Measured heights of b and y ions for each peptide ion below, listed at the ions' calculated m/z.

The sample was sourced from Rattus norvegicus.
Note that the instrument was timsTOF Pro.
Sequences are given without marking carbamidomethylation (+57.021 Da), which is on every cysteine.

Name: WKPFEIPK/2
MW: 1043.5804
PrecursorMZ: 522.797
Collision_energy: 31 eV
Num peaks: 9
244.166 69 y2
315.182 75 b2
357.250 85 y3
486.292 67 y4
633.361 40 y5
688.345 36 b5
730.413 100 y6
801.429 36 b6
858.508 28 y7

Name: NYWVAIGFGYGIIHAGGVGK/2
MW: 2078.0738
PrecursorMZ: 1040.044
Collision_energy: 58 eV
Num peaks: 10
464.193 66 b3
563.261 9 b4
625.342 43 y7
634.298 100 b5
747.382 65 b6
908.531 52 y10
1128.616 37 y12
1332.706 46 y14
1445.790 31 y15
1615.896 9 y17

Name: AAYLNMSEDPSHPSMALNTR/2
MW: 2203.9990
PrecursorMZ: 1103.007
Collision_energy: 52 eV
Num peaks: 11
306.145 100 b3
574.331 68 y5
664.312 71 b6
705.371 65 y6
880.387 42 b8
889.456 86 y8
995.414 65 b9
1026.515 34 y9
1179.499 42 b11
1210.600 48 y11
1316.558 13 b12

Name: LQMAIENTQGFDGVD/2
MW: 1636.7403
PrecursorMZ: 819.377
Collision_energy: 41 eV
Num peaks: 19
242.150 82 b2
373.190 68 b3
405.162 60 y4
444.228 34 b4
552.230 100 y5
557.312 70 b5
609.251 10 y6
686.354 60 b6
737.310 67 y7
800.397 58 b7
838.358 14 y8
901.445 66 b8
952.401 97 y9
1029.503 66 b9
1086.525 24 b10
1233.593 51 b11
1265.564 12 y12
1348.620 44 b12
1405.642 56 b13

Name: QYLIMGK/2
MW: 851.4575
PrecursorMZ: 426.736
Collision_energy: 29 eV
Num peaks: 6
335.175 100 y3
405.213 32 b3
448.259 37 y4
561.343 41 y5
706.359 25 b6
724.406 5 y6

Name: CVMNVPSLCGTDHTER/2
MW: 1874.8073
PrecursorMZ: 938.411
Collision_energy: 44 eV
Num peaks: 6
391.147 28 b3
505.190 100 b4
604.258 15 b5
657.295 22 y5
975.395 37 y8
1272.564 40 y11

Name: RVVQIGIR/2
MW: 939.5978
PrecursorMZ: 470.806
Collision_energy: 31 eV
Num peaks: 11
288.203 67 y2
345.224 100 y3
355.245 41 b3
458.309 39 y4
483.304 11 b4
586.367 62 y5
596.388 51 b5
653.409 76 b6
685.436 83 y6
766.493 81 b7
784.504 57 y7